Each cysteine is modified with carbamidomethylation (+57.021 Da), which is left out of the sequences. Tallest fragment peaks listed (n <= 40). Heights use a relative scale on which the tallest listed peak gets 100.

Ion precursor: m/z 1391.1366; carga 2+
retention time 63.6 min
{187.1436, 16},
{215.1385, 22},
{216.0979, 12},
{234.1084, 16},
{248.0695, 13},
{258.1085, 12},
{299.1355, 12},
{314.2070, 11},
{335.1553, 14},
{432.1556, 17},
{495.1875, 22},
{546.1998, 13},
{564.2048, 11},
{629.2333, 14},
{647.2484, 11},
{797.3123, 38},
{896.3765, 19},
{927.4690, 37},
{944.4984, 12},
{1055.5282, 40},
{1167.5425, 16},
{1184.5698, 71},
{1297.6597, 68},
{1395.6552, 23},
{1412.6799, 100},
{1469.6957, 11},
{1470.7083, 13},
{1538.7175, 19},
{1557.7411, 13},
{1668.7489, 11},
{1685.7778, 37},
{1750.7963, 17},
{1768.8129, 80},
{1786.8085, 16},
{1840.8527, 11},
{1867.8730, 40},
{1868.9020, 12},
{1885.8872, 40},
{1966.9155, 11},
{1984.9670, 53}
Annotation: b12 = 1412.6799, b16-H2O = 1768.8129, b10 = 1184.5698, b11 = 1297.6597, b18 = 1984.9670, b17-H2O = 1867.8730, b9 = 1055.5282, b17 = 1885.8872, y8 = 797.3123, b15 = 1685.7778, b8 = 927.4690, b12-NH3 = 1395.6552, b2 = 215.1385, y4 = 495.1875, y9 = 896.3765, b14-H2O = 1538.7175, a2 = 187.1436, b16 = 1786.8085, y2 = 234.1084, b10-NH3 = 1167.5425, y3 = 335.1553, int SC = 248.0695, b13 iso1 = 1470.7083, y2-H2O = 216.0979, int QE = 258.1085, b13 = 1469.6957, b15-NH3 = 1668.7489, b3 = 314.2070, y5-H2O = 564.2048
Leading candidate: TIVFNTNHQELDGSETVVSGASCTTN
Confidence in the match: very high, 99%
Mods: only the fixed ones | Monoisotopic mass: 2780.2559 Da | Precursor error: +1.0 ppm | Matched intensity: 86% | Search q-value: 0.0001

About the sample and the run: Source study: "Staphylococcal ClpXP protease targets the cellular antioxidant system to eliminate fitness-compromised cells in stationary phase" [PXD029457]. Species sampled: Staphylococcus aureus. The protein sample was treated with trypsin for digestion. MS/MS acquired on Orbitrap Fusion Lumos.